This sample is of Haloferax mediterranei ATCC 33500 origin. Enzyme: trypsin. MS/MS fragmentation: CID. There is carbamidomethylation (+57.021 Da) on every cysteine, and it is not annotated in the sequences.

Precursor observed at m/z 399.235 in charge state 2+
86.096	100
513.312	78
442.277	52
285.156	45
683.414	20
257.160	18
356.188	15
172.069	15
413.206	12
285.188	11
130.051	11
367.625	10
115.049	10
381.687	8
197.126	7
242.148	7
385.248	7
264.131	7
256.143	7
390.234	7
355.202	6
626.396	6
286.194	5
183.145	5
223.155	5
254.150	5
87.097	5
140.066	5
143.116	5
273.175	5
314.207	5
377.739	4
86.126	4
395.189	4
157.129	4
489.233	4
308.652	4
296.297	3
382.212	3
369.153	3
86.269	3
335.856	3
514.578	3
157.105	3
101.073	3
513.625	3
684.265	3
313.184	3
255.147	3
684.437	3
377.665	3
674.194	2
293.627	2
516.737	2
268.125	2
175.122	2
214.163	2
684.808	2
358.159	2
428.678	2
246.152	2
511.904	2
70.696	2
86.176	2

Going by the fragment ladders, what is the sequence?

The precursor has m/z 399.235 and charge 2+, which gives a neutral mass of 796.455 Da.

y ions, from the C-terminus, starting at water plus a proton (19.018):
y1 175.122: +156.104 = R
y3 385.248: +210.126 = a gap that may be L/I + P (this step gives no order)
y4 442.277: +57.029 = G
y5 513.312: +71.035 = A
y6 626.396: +113.084 = L/I
y7 683.414: +57.018 = G
Delta mass, final y ion to intact peptide (MH+): 114.05 = perhaps N, or G + G

From a start of one proton (1.007), the b ions read from the N-terminal end:
b 115.049: +114.042 = perhaps N, or G + G
b 172.069: +57.020 = G
b 285.156: +113.087 = L/I
b 356.188: +71.032 = A

Result: [114.042 Da]GLAG[210.126 Da]R, incomplete where a mass is shown. L = Leu or Ile.

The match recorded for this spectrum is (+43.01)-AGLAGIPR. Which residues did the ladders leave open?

(+43.01)-A accounts for the 114.042 gap (calc. 114.043).
IP accounts for the 210.126 gap (calc. 210.137).
Total: 796.456 Da calculated, 796.455 Da from the precursor.

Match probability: 0.90
Ions assigned: y1 at 175.122, y3 at 385.248, y4 at 442.277, y5 at 513.312, y5++ at 257.160, y6 at 626.396, y7 at 683.414, b1 at 115.049, b2 at 172.069, b3 at 285.156, b4 at 356.188, y2-NH3 at 255.147, p-H2O++ at 390.234, internal GLA at 242.148, L/I immonium at 86.096